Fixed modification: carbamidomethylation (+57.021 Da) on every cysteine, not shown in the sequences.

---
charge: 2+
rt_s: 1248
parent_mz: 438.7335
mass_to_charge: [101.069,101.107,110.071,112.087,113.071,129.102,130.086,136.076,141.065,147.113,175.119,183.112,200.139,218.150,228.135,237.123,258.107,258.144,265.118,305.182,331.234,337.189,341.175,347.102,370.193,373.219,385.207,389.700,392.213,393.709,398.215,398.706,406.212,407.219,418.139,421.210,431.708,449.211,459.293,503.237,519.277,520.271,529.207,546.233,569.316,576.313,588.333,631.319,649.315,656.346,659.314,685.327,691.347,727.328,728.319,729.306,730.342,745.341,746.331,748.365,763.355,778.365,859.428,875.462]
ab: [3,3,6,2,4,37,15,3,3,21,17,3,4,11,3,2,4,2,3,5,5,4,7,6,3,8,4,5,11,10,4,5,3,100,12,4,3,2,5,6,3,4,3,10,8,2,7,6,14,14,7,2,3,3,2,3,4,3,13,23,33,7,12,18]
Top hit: KCEGALAK
Conf.: 0.99
PTMs: only the fixed ones
Calculated mass: 875.4535 Da
Matched intensity: 28%
Protein match: Fibrous sheath-interacting protein 2 (g.27574, A0A1B6EJS3)
Location: 346-353
Measured neutral mass: 875.452 Da
Order not fixed by the main ion series: G4-A5
Explained peaks: 101.107 = a1 | 129.102 = y1-H2O | 130.086 = y1-NH3 | 147.113 = y1 | 200.139 = y2-H2O | 218.150 = y2 | 331.234 = y3 | 459.293 = y5 | 529.207 = b5-NH3 | 546.233 = b5 | 588.333 = y6 | 631.319 = a6 | 659.314 = b6 | 748.365 = y7

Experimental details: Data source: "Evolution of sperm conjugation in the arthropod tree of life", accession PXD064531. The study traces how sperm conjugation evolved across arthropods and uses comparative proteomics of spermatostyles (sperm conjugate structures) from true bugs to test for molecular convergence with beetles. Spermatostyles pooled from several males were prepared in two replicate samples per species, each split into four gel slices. The sample: organism: Cuerna striata; material: spermatostyles (pooled from several males); extract: SDS-PAGE gel slice, in-gel tryptic digest; fraction: gel slice 2. Digestion: trypsin. Instrument: Orbitrap Fusion Lumos.